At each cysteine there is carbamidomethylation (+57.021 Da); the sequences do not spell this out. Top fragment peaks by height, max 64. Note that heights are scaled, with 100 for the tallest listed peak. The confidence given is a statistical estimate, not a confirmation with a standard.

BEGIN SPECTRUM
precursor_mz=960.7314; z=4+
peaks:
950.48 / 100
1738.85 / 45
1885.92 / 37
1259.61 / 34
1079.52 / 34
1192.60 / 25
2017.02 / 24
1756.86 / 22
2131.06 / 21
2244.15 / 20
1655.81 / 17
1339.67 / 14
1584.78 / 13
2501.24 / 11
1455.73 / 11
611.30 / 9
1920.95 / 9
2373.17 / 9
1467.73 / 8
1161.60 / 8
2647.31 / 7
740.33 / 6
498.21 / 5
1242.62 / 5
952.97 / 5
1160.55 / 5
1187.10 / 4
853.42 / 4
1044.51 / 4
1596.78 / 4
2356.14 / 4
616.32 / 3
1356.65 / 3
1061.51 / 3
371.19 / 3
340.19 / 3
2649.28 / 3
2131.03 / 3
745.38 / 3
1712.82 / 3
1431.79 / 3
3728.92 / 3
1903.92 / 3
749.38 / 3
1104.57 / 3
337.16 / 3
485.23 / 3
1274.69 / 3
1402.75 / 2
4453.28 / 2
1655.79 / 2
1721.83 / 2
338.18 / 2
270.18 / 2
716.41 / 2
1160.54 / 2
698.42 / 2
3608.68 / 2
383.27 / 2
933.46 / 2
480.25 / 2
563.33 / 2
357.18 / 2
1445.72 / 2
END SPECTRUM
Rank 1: AHQLLSNGHSDVPVEATFINLEQFLEPLELCYR - confident, 99%
Mods: only the fixed ones
Theoretical neutral mass: 3838.8989 Da
Error: -0.6 ppm
Backbone bonds with an ion: 23 of 32
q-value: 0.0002
Observed mass: 3838.896 Da
Stretches of unproven order: A1-Q3, S6-D11, Y32-R33
Peak annotations:
337.16: b3
338.18: y2
340.19: int LEP
357.18: int NLE
371.19: int LEQ
485.23: int NLEQ
498.21: y3
563.33: b5
611.30: y4
740.33: y5
853.42: y6
950.48: y7
1061.51: y8-18
1079.52: y8
1160.55: b11
1187.10: b22(2+)
1192.60: y9
1242.62: y20(2+)
1259.61: b12
1339.67: y10
1356.65: b13
1445.72: b26(2+)
1455.73: b14
1467.73: y11
1584.78: b15
1596.78: y12
1655.81: b16
1738.85: b17-18
1756.86: b17
1885.92: b18-18
1903.92: b18
2017.02: b19
2131.06: b20
2244.15: b21
2356.14: b22-17
2373.17: b22
2501.24: b23

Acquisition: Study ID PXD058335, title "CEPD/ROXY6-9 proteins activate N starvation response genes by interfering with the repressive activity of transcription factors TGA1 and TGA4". The sample was obtained from Arabidopsis thaliana. Sample details: strain: Col-0; material: root; treatment: biotin 150 µM, 1 h; extract: streptavidin pull-down of biotinylated proteins. The proteins had been digested by trypsin. The spectra were recorded on Q Exactive HF. Peaks come from MaxQuant's processed lists, in which most multiply charged fragments are given as 1+.